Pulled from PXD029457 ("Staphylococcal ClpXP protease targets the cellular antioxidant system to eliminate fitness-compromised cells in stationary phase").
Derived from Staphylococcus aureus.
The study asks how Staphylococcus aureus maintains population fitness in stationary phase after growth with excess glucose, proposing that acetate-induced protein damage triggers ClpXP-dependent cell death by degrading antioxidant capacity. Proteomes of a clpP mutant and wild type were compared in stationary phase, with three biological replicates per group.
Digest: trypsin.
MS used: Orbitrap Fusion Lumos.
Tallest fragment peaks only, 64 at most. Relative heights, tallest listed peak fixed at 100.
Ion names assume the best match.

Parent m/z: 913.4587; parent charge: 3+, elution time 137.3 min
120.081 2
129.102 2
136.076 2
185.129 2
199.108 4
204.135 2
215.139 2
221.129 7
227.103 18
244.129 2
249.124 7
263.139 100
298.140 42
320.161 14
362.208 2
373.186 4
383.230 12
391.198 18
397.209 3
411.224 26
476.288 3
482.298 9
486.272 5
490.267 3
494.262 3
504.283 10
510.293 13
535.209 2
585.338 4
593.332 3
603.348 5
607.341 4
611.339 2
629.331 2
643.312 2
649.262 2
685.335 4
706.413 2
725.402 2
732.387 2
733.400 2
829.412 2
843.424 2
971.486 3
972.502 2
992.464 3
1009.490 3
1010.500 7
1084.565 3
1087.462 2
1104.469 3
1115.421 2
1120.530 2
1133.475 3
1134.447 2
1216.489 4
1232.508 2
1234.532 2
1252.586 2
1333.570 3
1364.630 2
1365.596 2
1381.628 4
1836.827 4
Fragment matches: {"y2 +PF": 263.139, "y3 +V": 362.208, "b2 +TF": 249.124, "b3 +A": 320.161, "b4 +A": 391.198, "b5 +I": 504.283, "b6 +V": 603.348, "b7 +E": 732.387, "b4-H2O": 373.186, "b5-H2O": 486.272, "b6-H2O": 585.338, "b8-NH3": 829.412, "b9-NH3": 992.464, "b10-NH3": 1120.530, "b17-NH3": 1836.827, "a2": 221.129, "a5": 476.288, "AI internal": 185.129, "PE-CO internal": 199.108, "TI internal": 215.139, "PE internal": 227.103, "PEA internal": 298.140, "IPEA internal": 411.224, "PEALV internal": 510.293, "PEALVP internal": 607.341, "immonium F": 120.081, "immonium Y": 136.076}
Candidate: TFAAIVENYQNEDGTVTIPEALVPF, 90%
Mods: none
Precursor mass error: +2.0 ppm
Bonds covered: 8 of 24
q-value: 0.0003
Peptide ends: one end was not made by the enzyme